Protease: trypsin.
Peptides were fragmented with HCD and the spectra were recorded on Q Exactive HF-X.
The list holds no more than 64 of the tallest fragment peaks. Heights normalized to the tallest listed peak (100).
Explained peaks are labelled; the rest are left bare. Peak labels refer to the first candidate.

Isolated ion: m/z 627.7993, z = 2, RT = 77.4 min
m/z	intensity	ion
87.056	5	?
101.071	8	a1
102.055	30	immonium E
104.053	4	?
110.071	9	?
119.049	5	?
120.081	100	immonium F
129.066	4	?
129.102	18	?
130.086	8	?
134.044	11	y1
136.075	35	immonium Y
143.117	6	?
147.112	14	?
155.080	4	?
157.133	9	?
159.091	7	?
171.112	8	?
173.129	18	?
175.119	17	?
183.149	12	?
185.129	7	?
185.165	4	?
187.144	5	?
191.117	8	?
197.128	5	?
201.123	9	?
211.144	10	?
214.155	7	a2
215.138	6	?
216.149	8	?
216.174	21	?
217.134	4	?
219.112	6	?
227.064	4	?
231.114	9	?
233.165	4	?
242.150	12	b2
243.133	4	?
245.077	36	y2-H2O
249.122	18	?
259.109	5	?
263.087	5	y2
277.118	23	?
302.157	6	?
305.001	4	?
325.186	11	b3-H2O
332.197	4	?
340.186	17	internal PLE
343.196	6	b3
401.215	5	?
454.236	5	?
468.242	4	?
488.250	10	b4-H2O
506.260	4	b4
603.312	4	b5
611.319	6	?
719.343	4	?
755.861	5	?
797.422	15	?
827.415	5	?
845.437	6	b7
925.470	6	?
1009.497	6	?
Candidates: {"QITYPLEFED": 0.99}
Calculated monoisotopic mass: 1253.5816 Da
Precursor error: +2.0 ppm
Intensity explained: 44%
Bond coverage: 7 of 9
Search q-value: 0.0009
Order taken from the database: Q1-I2, L6-E7